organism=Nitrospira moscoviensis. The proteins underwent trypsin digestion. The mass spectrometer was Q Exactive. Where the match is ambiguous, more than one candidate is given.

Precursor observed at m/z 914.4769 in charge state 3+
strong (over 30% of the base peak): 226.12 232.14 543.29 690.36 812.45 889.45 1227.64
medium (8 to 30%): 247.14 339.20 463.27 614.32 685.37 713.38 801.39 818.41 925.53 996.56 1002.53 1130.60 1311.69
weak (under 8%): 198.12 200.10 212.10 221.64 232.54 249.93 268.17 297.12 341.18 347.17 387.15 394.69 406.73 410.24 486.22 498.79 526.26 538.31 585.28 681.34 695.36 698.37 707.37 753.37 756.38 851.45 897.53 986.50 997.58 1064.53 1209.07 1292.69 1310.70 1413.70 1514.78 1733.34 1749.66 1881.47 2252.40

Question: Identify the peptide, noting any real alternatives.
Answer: KVEADAVVIATGSSWPQLAQFPVDGR
Conf.: 99%

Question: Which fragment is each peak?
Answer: 1227.64 (y11), 543.29 (b5), 232.14 (y2), 226.12 (PQ internal), 889.45 (y8), 812.45 (b8), 690.36 (y6), 1002.53 (y9), 339.20 (b3-H2O), 713.38 (b7), 818.41 (y7), 925.53 (b9), 614.32 (b6), 801.39 (y7-NH3), 1130.60 (y10), 463.27 (b9²⁺), 685.37 (PQLAQF internal), 996.56 (b10), 1311.69 (b14-NH3), 1310.70 (b14-H2O), 1413.70 (y12), 347.17 (y3), 410.24 (b4-H2O), 707.37 (y12²⁺), 387.15 (EADA internal), 498.79 (b10²⁺), 1514.78 (b15), 200.10 (AQ internal), 406.73 (b8²⁺), 698.37 (y12-H2O²⁺), 198.12 (PQ-CO internal), 526.26 (y5-NH3), 695.36 (b7-H2O)

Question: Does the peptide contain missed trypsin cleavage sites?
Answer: Uncut after K1; total 1.

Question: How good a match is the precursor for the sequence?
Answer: The error is -3.5 ppm relative to the theoretical m/z of 914.4801.